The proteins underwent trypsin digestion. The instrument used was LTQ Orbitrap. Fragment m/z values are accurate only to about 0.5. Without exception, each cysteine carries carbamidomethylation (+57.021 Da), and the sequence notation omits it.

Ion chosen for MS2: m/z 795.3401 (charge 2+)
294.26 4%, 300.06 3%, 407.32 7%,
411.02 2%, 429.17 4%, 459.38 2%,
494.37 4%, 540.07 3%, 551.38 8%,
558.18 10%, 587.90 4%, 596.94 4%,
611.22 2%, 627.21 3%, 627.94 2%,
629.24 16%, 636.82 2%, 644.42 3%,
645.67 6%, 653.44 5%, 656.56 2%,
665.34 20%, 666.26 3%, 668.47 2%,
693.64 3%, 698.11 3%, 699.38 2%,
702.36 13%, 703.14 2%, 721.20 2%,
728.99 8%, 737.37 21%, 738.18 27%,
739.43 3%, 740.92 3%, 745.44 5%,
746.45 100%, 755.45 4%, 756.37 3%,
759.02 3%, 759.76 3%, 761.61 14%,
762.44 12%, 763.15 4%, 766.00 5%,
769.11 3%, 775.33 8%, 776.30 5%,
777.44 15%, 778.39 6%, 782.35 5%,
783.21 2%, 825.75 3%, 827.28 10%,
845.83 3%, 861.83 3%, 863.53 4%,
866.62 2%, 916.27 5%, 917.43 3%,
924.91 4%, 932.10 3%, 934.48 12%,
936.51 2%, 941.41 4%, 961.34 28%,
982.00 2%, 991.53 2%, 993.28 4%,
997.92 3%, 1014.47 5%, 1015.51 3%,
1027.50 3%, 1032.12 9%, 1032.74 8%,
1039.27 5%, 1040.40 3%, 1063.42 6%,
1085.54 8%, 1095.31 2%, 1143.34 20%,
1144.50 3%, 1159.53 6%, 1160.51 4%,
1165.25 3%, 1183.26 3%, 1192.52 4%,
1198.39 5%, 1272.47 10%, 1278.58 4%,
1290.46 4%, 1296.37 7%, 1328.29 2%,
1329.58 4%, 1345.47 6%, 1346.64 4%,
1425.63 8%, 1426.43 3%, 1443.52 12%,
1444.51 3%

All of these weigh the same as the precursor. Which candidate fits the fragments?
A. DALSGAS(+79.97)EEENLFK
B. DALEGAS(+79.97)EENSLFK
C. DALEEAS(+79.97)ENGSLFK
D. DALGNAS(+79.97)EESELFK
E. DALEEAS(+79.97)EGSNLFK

C

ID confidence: 99%
Marked peaks:
294.26: y2
300.06: b3
407.32: y3
429.17: b4
494.37: y4
551.38: y5
558.18: b5
611.22: b6-18
629.24: b6
665.34: y6
666.26: y6 isotope
702.36: y12^2
738.18: y13^2
746.45: parent-98^2
777.44: y7-17
778.39: y7-17 isotope
827.28: b8-98
863.53: y8-98
934.48: y9-98
941.41: b9-98
961.34: y8
1014.47: y9-18
1032.12: y9
1039.27: b9
1040.40: b9 isotope
1063.42: y10-98
1085.54: b11-98
1143.34: y10-18
1183.26: b11
1192.52: y11-98
1198.39: b12-98
1272.47: y11-18
1290.46: y11
1296.37: b12
1345.47: b13-98
1346.64: b13-98 isotope
1443.52: b13
1444.51: b13 isotope